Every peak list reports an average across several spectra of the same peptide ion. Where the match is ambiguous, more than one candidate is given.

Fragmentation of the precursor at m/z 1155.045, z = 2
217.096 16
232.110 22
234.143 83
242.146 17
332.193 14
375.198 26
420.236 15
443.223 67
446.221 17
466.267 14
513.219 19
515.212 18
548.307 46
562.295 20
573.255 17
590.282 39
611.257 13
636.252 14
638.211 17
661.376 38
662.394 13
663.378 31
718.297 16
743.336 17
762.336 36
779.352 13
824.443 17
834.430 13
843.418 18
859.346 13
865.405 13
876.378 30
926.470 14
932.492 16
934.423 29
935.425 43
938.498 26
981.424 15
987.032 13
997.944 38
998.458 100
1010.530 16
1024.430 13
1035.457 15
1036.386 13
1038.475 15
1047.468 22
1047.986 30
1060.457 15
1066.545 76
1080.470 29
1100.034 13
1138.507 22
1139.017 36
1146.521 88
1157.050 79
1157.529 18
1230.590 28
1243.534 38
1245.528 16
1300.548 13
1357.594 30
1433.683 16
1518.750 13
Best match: SQVQFGNN(deam)GFYGANYIQSVSK
Assignment confidence: likely, 65%
Runners-up: SQVQFGN(deam)NGFYGANYIQSVSK (long shot, 30%)
The fragments leave the site open.
Explained peaks (best match): y2 +SK 234.14, y4 +SV 420.24, y5 +Q 548.31, y6 +I 661.38, y7 +Y 824.44, y8 +N 938.50, y10 +GA 1066.55, y13 +GFY 1433.68, y18++ 997.94, y19++ +V 1047.47, b4 443.22, b5 +F 590.28, b8 +GNN(deam) 876.38, b10 +GF 1080.47, b11 +Y 1243.53, b12 +G 1300.55, y19-H2O++ 1038.48, b5-NH3 573.26, b7-H2O 743.34, b8-NH3 859.35, a5 562.30, precursor-NH3++ 1146.52, IQ internal 242.15, VQF internal 375.20, y19++ 13C 1047.99

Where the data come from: The sample originates from Zea mays. The data were collected using CID fragmentation.